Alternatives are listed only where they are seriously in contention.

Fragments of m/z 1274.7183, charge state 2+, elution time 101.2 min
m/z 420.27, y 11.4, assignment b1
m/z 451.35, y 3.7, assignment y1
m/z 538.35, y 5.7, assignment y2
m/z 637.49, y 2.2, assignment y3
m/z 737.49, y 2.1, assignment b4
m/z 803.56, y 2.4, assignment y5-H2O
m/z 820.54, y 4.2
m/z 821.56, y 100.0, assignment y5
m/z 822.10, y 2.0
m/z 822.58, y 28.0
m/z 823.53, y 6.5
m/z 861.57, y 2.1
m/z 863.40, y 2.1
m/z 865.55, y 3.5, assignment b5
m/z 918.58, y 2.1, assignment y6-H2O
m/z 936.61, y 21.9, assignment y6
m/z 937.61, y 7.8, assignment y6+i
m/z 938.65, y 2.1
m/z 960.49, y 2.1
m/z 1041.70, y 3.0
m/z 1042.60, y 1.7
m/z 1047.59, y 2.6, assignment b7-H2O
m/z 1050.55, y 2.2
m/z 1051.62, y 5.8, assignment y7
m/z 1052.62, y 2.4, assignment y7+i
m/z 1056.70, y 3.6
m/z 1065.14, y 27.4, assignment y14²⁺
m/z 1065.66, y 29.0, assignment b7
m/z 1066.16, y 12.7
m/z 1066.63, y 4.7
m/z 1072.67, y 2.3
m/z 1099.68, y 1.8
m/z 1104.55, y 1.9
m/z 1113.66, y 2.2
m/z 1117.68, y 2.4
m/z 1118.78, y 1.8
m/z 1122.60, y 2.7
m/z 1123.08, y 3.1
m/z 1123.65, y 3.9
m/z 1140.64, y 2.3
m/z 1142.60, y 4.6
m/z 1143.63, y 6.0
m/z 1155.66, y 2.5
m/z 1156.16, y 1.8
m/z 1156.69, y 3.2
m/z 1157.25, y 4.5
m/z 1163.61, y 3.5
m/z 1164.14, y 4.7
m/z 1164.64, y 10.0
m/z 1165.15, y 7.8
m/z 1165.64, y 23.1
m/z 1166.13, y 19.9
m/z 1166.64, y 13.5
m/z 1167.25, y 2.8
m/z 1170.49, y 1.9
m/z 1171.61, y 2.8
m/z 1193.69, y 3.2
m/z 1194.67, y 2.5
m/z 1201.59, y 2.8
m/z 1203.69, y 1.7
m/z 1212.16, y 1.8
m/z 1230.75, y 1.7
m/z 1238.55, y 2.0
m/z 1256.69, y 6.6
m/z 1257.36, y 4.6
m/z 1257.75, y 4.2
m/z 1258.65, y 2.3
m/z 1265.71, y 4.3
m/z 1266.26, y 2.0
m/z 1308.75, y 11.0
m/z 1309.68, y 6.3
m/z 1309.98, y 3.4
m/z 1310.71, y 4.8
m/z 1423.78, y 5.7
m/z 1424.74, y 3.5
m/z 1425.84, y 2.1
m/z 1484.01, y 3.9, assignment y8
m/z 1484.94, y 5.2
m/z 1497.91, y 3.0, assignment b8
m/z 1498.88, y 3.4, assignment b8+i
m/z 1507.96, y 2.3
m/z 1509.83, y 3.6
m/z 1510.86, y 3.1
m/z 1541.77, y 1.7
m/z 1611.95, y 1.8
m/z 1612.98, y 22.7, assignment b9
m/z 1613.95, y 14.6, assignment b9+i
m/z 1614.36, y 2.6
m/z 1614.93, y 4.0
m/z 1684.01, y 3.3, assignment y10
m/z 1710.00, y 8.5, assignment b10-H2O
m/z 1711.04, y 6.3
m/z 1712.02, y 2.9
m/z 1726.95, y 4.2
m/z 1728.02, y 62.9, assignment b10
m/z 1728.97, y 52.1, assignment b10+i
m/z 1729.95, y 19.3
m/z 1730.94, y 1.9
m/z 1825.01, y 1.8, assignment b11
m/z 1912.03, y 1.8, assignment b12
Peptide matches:
- [iTRAQ8plex]-N[Deamidated]GFIQSLK[iTRAQ8plex]DDPSVSK[iTRAQ8plex] (99%)
Modifications: an iTRAQ 8-plex tag on the N-terminus, deamidation on N1, an iTRAQ 8-plex tag on K8 and an iTRAQ 8-plex tag on K15
Calculated mass: 2547.4312 Da
Precursor mass error: -3.6 ppm
Matched intensity: 54%
Source protein: Immunoglobulin G-binding protein A (spa, P38507)
Position in protein: 297-311
Species: Staphylococcus aureus
Observed mass: 2547.422 Da
Residues the ladder does not order: G2-I4, S6-L7

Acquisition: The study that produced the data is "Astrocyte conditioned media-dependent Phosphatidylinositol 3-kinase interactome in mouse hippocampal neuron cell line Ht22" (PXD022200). This sample is of Mus musculus origin. Sample conditions: strain: Ht22; material: cells; extract: PI3K p85 immunoprecipitate; mixed channels: astrocyte conditioned media x3, cell-free media x3, blocking-peptide negative control. Digestion of the proteins employed trypsin. Spectra from Orbitrap Fusion, fragmentation method CID. The fragment scans are low resolution (about ±0.5 m/z).